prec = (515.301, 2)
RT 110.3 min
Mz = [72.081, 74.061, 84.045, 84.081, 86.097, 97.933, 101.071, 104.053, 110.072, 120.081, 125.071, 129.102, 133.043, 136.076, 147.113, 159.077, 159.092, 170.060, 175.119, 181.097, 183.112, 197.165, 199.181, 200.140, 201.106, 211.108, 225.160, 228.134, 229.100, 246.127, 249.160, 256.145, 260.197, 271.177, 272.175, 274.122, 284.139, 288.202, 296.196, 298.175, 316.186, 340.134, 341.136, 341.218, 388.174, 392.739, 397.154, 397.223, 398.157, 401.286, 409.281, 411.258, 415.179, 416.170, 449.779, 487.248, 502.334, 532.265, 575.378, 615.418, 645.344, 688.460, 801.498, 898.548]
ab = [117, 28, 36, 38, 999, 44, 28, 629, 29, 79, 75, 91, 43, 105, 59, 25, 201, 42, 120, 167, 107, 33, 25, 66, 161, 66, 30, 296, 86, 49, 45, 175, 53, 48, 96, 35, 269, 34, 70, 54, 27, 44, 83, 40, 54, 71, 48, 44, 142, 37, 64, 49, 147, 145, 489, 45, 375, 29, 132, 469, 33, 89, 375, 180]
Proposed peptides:
1. MPWITILR - 99%
Formula: C49H80N12O10S; Share of listed intensity explained: 62%; Backbone bonds with an ion: 7 of 7; Measured neutral mass: 1028.587 Da; Order not shown by the fragments: none
Assignments:
- imm T, 74.061
- imm L/I, 86.097
- imm M, 104.053
- imm W, 159.092
- y1, 175.119
- a2, 201.106
- b2, 229.100
- internal-PW-CO, 256.145
- y2-NH3, 271.177
- internal-PW, 284.139
- y2, 288.202
- y6-NH3(2+), 392.739
- internal-PWI, 397.223
- y3, 401.286
- b3, 415.179
- y7(2+), 449.779
- y4, 502.334
- y5, 615.418
- y6, 801.498
- y7, 898.548

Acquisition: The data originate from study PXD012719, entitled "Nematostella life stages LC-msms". The sample material stems from Nematostella vectensis. The proteins underwent trypsin digestion. The measurements used Q Exactive as the mass spectrometer and HCD for fragmentation.